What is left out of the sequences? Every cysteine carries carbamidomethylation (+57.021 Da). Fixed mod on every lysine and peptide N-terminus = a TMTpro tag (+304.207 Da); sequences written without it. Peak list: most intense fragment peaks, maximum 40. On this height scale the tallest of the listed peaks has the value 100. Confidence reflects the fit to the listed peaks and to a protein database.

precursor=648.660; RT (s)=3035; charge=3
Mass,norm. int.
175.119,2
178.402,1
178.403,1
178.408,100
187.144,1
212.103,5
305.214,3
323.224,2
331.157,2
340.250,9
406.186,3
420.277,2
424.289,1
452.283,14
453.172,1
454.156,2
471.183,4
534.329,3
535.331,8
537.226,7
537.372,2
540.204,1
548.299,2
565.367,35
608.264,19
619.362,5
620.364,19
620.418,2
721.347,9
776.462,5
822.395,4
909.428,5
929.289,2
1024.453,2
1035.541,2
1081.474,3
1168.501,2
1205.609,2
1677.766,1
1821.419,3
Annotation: {"175.119": "y1", "305.214": "tag ion", "406.186": "y3", "424.289": "a1", "452.283": "b1", "471.183": "int(PNSGD)", "537.226": "y4", "537.372": "a2", "565.367": "b2", "608.264": "y5", "721.347": "y6", "776.462": "b4", "822.395": "y7", "909.428": "y8", "1024.453": "y9", "1035.541": "b7", "1081.474": "y10", "1168.501": "y11", "1205.609": "b9-H2O"}
Peptide call: FLPNSGDSTLAMCAR
Estimated probability: 0.99
Other possibilities: none
Elemental formula: C76[13C]7H135N21[15N]2O26S2 | Theoretical neutral mass: 1942.9566 Da | Explained intensity: 42% | Bonds covered: 12 of 14 | Protein: DDB1- and CUL4-associated factor 8 (DCAF8, Q5TAQ9) | Organism: Homo sapiens | Neutral mass: 1942.958 Da | Residues the ladder does not order: P3-N4, C13-A14

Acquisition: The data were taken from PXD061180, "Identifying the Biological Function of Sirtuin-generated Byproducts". Origin (species): Homo sapiens. Protease: trypsin. How were the spectra acquired? On Orbitrap Fusion Lumos, using HCD.